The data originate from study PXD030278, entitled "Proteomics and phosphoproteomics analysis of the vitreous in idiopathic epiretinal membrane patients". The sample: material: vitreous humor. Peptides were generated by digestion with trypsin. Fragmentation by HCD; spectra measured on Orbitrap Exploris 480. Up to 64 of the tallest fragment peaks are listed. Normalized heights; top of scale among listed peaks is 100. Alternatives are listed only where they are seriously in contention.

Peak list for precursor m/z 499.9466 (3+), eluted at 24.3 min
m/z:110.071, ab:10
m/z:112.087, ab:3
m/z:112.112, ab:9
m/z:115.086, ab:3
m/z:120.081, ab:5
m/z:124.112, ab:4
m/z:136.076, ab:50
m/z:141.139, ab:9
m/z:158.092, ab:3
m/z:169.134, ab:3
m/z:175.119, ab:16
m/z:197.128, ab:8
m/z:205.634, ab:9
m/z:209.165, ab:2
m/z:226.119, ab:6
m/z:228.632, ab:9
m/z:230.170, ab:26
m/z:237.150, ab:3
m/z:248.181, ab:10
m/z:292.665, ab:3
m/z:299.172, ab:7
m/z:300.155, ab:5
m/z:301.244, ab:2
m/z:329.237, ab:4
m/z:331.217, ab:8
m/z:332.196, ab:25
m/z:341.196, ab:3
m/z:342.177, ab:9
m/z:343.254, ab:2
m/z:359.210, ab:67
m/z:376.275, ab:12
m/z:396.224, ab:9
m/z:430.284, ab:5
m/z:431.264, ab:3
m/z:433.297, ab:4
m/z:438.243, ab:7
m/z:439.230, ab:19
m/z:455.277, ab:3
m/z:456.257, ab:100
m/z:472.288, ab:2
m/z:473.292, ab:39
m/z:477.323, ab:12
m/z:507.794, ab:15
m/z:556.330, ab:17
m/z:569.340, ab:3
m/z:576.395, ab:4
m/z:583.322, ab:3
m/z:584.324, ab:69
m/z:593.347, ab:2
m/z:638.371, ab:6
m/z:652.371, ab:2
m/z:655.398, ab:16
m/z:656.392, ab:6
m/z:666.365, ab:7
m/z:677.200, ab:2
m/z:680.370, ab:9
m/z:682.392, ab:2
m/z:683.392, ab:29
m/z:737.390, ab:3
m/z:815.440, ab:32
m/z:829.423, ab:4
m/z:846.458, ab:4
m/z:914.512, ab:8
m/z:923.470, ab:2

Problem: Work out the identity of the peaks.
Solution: 584.324 [b3]; 359.210 [b1]; 136.076 [imm(Y)]; 815.440 [y7]; 683.392 [b4]; 230.170 [intact tag]; 439.230 [y4-NH3]; 556.330 [a3]; 655.398 [a4]; 175.119 [y1]; 342.177 [y3-NH3]; 228.632 [y4++]; 197.128 [internal-T(-h2o)L]; 331.217 [a1]; 914.512 [y8]; 666.365 [b4-NH3]; 438.243 [y4-H2O]; 226.119 [internal-PQ]; 846.458 [b5]; 829.423 [b5-NH3]; 569.340 [y5]; 112.087 [imm(R-NH3)]; 169.134 [internal-T(-h2o)L-CO]; 341.196 [y3-H2O]; 158.092 [y1-NH3]; 652.371 [y6]

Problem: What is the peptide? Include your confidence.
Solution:
1. (tmt)-EPQVYT(-h2o)LPPSR | 90%

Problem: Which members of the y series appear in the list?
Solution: y1, y4, y5, y6, y7 and y8.